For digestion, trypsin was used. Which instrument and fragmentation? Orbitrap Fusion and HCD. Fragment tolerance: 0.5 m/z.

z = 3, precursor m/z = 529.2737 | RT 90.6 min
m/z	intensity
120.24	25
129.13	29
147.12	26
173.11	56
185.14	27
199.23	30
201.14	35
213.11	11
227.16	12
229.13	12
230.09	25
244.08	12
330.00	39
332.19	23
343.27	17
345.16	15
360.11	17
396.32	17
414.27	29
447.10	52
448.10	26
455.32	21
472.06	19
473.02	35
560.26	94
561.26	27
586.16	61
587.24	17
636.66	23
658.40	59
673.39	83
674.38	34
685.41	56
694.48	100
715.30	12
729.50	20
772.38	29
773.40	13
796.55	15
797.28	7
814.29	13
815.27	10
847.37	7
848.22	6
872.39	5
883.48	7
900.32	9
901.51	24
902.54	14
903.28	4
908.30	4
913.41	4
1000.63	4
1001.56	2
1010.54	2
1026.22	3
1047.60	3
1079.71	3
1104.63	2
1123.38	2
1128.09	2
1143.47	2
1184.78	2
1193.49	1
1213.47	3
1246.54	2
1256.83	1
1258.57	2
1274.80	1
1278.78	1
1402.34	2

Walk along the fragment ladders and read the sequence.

The precursor, m/z 529.2737 with charge state 3+, has neutral mass 1584.799 Da.

y ladder (C-terminus first), start = water + proton (19.018):
y1 147.12: +128.10 = K/Q
y3 332.19: +185.07 = a gap that could be A + N, or G + K/Q
y4 447.10: +114.91 = D
y5 560.26: +113.16 = L/I
y6 673.39: +113.13 = L/I
y7 772.38: +98.99 = V
y8 901.51: +129.13 = E
y9 1000.63: +99.12 = V
Delta mass, final y ion to intact peptide (MH+): 585.18 = a stretch that the mass alone does not identify

The b ions, taken from the N-terminus, build up from a proton (1.007):
b2 230.09: +229.08 = a gap that could be D + N, or K/Q + T
b3 345.16: +115.07 = D
b4 473.02: +127.86 = K/Q
b5 586.16: +113.14 = L/I
b7 814.29: +228.13 = a gap that could be D + L/I, or E + V, or M + P, or N + N
b8 913.41: +99.12 = V

These steps get as far as (229.08 Da)D(K/Q)LVEVLLD(185.07 Da)(K/Q), leaving the gaps open. Read L as L or I.

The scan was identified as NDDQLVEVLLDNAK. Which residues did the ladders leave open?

ND weighs 229.070, for the gap of 229.08.
NA weighs 185.080, for the gap of 185.07.
The peptide's calculated mass is 1584.800 Da.

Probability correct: 99%
Annotation:
y1 +K	147.12
y3 +NA	332.19
y4 +D	447.10
y5 +L	560.26
y6 +L	673.39
y7 +V	772.38
y8 +E	901.51
y9 +V	1000.63
b2 +ND	230.09
b3 +D	345.16
b3^2	173.11
b4 +Q	473.02
b5 +L	586.16
b6^2 +V	343.27
b7 +E	814.29
b8 +V	913.41
y1-H2O	129.13
y2-NH3	201.14
y8-H2O	883.48
b2-NH3	213.11
b7-NH3	797.28
y5+i	561.26
b5+i	587.24
y6+i	674.38
y7+i	773.40
y8+i	902.54
y9+i	1001.56